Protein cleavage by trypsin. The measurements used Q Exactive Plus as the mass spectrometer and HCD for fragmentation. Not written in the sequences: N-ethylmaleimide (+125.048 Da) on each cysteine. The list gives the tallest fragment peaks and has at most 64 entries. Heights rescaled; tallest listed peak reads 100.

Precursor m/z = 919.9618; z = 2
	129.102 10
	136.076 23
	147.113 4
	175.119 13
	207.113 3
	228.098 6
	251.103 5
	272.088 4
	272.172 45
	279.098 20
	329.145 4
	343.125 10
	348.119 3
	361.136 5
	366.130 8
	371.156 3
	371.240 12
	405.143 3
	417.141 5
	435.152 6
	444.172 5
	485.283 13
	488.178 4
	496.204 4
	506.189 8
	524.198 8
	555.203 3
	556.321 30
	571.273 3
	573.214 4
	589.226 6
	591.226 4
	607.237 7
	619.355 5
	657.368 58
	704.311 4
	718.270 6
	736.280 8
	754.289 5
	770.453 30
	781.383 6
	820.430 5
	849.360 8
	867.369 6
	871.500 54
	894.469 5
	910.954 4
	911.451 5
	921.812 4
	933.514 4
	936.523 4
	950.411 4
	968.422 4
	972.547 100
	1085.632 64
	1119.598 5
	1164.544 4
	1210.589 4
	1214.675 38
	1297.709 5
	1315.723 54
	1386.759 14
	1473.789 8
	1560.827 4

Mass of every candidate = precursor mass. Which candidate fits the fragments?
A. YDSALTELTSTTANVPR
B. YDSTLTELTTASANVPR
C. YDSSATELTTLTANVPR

Option C, YDSSATELTTLTANVPR. Matched b and y fragment ions: 10 for A, 9 for B and 21 for C.

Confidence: 99%
Fragment ions: y9+ at 972.547 | y10+ at 1085.632 | y6+ at 657.368 | y8+ at 871.500 | y12+ at 1315.723 | y2+ at 272.172 | y11+ at 1214.675 | y7+ at 770.453 | y5+ at 556.321 | immonium Y at 136.076 | b2+ at 279.098 | y13+ at 1386.759 | y1+ at 175.119 | y4+ at 485.283 | y3+ at 371.240 | b7-H2O+ at 736.280 | b5-H2O+ at 506.189 | y14+ at 1473.789 | b5+ at 524.198 | b8-H2O+ at 849.360 | b3+ at 366.130 | b6-H2O+ at 607.237 | b4-H2O+ at 435.152 | b8+ at 867.369 | int. DSSA at 361.136 | parent-NH3++ at 911.451 | b7+ at 754.289 | y12-H2O+ at 1297.709 | a2+ at 251.103 | parent-H2O++ at 910.954 | b9+ at 968.422 | y15+ at 1560.827 | b11-H2O+ at 1164.544 | b9-H2O+ at 950.411 | a5+ at 496.204 | b3-H2O+ at 348.119